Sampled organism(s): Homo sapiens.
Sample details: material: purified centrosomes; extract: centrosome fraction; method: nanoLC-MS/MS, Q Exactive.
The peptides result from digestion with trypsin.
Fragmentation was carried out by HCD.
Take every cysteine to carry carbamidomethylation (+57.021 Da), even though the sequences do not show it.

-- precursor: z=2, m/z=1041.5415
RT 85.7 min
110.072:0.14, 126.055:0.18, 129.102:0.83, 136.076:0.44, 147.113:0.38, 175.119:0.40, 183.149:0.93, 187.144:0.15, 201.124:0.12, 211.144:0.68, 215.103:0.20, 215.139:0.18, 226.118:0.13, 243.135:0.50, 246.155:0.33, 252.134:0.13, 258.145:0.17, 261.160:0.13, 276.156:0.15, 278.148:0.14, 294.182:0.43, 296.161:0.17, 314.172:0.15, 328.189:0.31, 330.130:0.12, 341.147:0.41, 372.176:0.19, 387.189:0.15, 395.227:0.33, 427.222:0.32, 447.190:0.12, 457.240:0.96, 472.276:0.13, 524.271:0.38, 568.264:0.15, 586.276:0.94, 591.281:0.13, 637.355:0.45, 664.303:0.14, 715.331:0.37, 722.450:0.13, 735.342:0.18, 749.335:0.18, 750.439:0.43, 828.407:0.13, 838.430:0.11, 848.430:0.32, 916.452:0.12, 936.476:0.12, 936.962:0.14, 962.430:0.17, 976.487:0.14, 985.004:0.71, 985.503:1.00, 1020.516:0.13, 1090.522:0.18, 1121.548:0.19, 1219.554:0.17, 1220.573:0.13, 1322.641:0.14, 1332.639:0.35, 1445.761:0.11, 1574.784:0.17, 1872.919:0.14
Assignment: LPPTVEIIEKEQNWEEK [99%]
Modified residues: none | Calculated mass: 2081.0681 Da | Cleavages seen: 11 of 16 | Protein: Spindle and centriole-associated protein 1 (SPICE1, Q8N0Z3) | Residues: 566-582 | Species: Homo sapiens | Precursor neutral mass: 2081.068 Da | Stretches of unproven order: P3-V5, E11-N13, W14-E15
Peaks accounted for:
110.072:0.14 ?, 126.055:0.18 ?, 129.102:0.83 y1-H2O, 136.076:0.44 ?, 147.113:0.38 y1, 175.119:0.40 ?, 183.149:0.93 a2, 187.144:0.15 ?, 201.124:0.12 ?, 211.144:0.68 b2, 215.103:0.20 ?, 215.139:0.18 ?, 226.118:0.13 ?, 243.135:0.50 ?, 246.155:0.33 ?, 252.134:0.13 ?, 258.145:0.17 y2-H2O, 261.160:0.13 ?, 276.156:0.15 y2, 278.148:0.14 int. PPT-H2O, 294.182:0.43 ?, 296.161:0.17 int. PPT, 314.172:0.15 ?, 328.189:0.31 ?, 330.130:0.12 ?, 341.147:0.41 ?, 372.176:0.19 ?, 387.189:0.15 y3-H2O, 395.227:0.33 int. PPTV, 427.222:0.32 int. PTVE, 447.190:0.12 ?, 457.240:0.96 ?, 472.276:0.13 ?, 524.271:0.38 int. PPTVE, 568.264:0.15 ?, 586.276:0.94 ?, 591.281:0.13 y4, 637.355:0.45 b6, 664.303:0.14 ?, 715.331:0.37 ?, 722.450:0.13 a7, 735.342:0.18 ?, 749.335:0.18 ?, 750.439:0.43 b7, 828.407:0.13 y13-H2O++, 838.430:0.11 ?, 848.430:0.32 ?, 916.452:0.12 ?, 936.476:0.12 y15++, 936.962:0.14 ?, 962.430:0.17 y7, 976.487:0.14 y16-NH3++, 985.004:0.71 y16++, 985.503:1.00 y16++ M+1, 1020.516:0.13 ?, 1090.522:0.18 y8, 1121.548:0.19 ?, 1219.554:0.17 y9, 1220.573:0.13 ?, 1322.641:0.14 ?, 1332.639:0.35 y10, 1445.761:0.11 ?, 1574.784:0.17 y12, 1872.919:0.14 ?